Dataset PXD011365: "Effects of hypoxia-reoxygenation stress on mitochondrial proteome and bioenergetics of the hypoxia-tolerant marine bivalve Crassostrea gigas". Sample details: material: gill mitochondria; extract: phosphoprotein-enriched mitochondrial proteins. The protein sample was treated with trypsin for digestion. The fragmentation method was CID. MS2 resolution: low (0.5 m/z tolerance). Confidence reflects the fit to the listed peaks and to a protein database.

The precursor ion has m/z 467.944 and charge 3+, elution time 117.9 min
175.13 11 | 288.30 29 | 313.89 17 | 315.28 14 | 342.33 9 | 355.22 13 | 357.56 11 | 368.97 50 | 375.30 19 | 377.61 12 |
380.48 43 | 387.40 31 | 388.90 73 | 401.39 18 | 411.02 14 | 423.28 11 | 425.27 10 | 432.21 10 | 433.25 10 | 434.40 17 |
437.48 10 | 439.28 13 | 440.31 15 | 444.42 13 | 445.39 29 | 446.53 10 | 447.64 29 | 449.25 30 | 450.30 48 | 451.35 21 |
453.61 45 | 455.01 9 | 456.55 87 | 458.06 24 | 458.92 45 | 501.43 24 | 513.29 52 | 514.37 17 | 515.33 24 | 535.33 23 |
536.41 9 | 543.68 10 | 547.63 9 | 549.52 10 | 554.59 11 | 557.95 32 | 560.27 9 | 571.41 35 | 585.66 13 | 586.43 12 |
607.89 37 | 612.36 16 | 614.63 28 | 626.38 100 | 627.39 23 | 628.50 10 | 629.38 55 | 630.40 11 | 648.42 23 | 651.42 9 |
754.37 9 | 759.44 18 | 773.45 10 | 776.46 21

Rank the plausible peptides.
* KDVVAIFNNLLR | almost certain, 99%

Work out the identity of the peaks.
175.13: y1
288.30: y2
401.39: y3
515.33: y4
629.38: y5
776.46: y6
388.90: y6 2+
445.39: y7 2+
513.29: b5
626.38: b6
313.89: b6 2+
773.45: b7
387.40: b7 2+
444.42: b8 2+
501.43: b9 2+
557.95: b10 2+
614.63: b11 2+
612.36: y5-NH3
425.27: b4-NH3
315.28: a3 or y5 2+
514.37: b5 iso1
627.39: b6 iso1
630.40: y5 iso1

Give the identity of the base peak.
That peak, m/z 626.38, is b6: the first 6 residues (KDVVAI), charge 1+.